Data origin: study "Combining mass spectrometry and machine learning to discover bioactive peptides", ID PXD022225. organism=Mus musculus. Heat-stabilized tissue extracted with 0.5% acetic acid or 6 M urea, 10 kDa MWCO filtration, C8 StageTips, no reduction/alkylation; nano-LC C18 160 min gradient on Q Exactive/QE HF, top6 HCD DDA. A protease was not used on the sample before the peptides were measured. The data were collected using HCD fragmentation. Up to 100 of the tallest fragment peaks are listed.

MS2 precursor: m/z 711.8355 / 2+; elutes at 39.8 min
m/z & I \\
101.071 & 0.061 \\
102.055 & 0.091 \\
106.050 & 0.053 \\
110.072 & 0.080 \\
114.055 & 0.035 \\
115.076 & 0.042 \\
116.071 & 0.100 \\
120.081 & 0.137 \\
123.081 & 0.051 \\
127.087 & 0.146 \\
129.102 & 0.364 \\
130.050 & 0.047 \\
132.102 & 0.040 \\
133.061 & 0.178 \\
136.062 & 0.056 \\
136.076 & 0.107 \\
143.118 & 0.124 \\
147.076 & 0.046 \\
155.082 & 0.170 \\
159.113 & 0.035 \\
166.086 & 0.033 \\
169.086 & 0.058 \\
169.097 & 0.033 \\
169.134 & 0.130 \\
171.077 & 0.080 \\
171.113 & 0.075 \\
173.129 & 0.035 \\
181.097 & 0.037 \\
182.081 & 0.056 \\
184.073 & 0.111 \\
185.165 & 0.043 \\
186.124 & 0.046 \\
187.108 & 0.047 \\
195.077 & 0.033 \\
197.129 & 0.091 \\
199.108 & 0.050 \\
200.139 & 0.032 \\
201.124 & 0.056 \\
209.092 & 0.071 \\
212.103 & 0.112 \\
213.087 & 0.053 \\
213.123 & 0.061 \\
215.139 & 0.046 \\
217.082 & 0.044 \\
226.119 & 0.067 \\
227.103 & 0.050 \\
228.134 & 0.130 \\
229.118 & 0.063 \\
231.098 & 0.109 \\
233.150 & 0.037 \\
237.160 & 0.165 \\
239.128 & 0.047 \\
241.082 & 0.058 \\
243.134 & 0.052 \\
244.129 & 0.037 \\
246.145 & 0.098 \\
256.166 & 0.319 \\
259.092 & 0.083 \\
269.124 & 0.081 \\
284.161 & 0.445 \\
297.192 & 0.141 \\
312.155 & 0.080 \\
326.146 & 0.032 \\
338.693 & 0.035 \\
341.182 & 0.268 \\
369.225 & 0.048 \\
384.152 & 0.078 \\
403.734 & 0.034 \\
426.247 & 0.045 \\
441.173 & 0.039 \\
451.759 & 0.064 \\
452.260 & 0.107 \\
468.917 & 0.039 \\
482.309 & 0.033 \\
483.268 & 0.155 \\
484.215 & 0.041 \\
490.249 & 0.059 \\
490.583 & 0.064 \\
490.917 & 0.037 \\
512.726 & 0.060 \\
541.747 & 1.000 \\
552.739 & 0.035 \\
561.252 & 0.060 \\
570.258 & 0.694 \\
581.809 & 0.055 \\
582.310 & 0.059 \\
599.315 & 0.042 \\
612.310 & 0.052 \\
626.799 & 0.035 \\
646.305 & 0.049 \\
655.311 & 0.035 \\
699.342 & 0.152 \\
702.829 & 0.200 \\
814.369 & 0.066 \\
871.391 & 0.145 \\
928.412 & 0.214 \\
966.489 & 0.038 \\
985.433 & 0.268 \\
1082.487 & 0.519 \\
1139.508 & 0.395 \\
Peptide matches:
- [Acetyl]-AGLGPGGGDSEGGPRP	confident, 99%
Mods: acetylation on the N-terminus
Explained intensity: 60%
Observed mass: 1421.656 Da
Residues the ladder does not order: P14-R15
Annotated peaks:
  102.055 E immonium
  114.055 b1+
  116.071 y1+
  127.087 int(GP-CO)
  143.118 int(GL-CO)
  155.082 int(GP)
  171.077 b2+
  171.113 int(GL)
  212.103 int(GPG)
  217.082 int(SE)
  228.134 int(GLG)
  256.166 a3+
  269.124 int(GPGG)
  284.161 b3+
  341.182 b4+
  369.225 y3+
  384.152 int(PGGGD)
  426.247 y4+
  483.268 y5+
  484.215 y11-H2O++
  541.747 y12++
  561.252 y13-H2O++
  570.258 y13++
  612.310 y6+
  626.799 y14++
  646.305 y15-H2O++
  655.311 y15++
  699.342 y7+
  702.829 precursor-H2O++
  814.369 y8+
  871.391 y9+
  928.412 y10+
  985.433 y11+
  1082.487 y12+
  1139.508 y13+